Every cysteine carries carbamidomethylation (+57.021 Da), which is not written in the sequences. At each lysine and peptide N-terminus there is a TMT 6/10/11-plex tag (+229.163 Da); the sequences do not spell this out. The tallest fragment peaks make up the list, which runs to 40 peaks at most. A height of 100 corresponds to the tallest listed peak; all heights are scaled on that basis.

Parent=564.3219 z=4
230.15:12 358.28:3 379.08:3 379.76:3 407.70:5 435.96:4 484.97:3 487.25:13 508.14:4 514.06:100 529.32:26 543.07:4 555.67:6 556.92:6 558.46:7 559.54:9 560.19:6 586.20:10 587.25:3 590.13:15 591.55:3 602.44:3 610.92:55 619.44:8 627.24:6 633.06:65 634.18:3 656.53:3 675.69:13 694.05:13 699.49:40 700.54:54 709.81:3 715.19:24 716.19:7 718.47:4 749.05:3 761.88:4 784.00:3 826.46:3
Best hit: GAEVESSQPLRNPQRK - 0.99
Mods: only the fixed ones
Formula: C90[13C]8H166N28[15N]2O30
Calculated monoisotopic mass: 2253.2595 Da
Intensity explained: 26%
Backbone bonds with an ion: 5 of 15
Protein's organism: Mus musculus
Residues whose order the peaks leave open: G1-A2, S6-Q8, P9-K16
Ions assigned:
487.25: b(3)
586.20: b(4)
587.25: b(4) iso1
590.13: y(13)³⁺
619.44: y(8)²⁺
633.06: y(14)³⁺
715.19: b(5)
716.19: b(5) iso1

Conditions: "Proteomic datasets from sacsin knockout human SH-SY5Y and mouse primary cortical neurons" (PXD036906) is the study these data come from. Sample: Mus musculus. Digestion of the proteins employed trypsin. Peptides were fragmented with CID. Low-resolution MS/MS; allow 0.5 m/z on fragment masses.